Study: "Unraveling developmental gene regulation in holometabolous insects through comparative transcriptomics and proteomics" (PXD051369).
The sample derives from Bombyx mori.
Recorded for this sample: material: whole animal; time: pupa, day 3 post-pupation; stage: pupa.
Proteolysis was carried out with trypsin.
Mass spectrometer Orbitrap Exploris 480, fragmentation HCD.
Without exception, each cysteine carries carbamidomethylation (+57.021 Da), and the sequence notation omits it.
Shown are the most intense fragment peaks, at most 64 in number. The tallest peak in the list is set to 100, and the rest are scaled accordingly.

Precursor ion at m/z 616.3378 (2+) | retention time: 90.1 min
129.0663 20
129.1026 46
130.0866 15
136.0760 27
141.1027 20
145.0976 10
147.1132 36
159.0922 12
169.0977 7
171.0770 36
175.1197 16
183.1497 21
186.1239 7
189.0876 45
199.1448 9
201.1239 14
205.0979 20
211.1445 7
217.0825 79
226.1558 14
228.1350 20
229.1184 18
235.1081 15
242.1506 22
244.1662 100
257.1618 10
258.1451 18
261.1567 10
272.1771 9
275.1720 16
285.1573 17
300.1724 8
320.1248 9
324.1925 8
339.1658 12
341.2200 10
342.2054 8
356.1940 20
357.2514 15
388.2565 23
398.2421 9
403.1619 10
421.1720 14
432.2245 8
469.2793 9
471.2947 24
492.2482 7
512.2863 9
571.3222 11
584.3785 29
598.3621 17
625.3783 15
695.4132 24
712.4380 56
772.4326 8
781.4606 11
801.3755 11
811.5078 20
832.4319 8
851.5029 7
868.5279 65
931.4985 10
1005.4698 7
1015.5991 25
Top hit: TDFGVQINLPK - 99%
Modified residues: none
Mass error: +0.2 ppm
Bonds covered: 9 of 10
Source protein: K Homology domain-containing protein (A0A8R2QUL6)
Organism: Bombyx mori
Precursor neutral mass: 1230.661 Da
Stretches of unproven order: T1-D2
Assigned peaks: 147.1132 -> y1, 244.1662 -> y2, 357.2514 -> y3, 471.2947 -> y4, 584.3785 -> y5, 712.4380 -> y6, 811.5078 -> y7, 868.5279 -> y8, 1015.5991 -> y9, 217.0825 -> b2, 421.1720 -> b4, 129.1026 -> y1-H2O, 130.0866 -> y1-NH3, 226.1558 -> y2-H2O, 695.4132 -> y6-NH3, 851.5029 -> y8-NH3, 403.1619 -> b4-H2O, 189.0876 -> a2, 183.1497 -> int LP-CO, 205.0979 -> int FG, 211.1445 -> int LP, 228.1350 -> int VQ, 242.1506 -> int QI, 285.1573 -> int GVQ, 320.1248 -> int DFG, 341.2200 -> int VQI, 356.1940 -> int QIN, 398.2421 -> int GVQI, 432.2245 -> int FGVQ, 469.2793 -> int QINL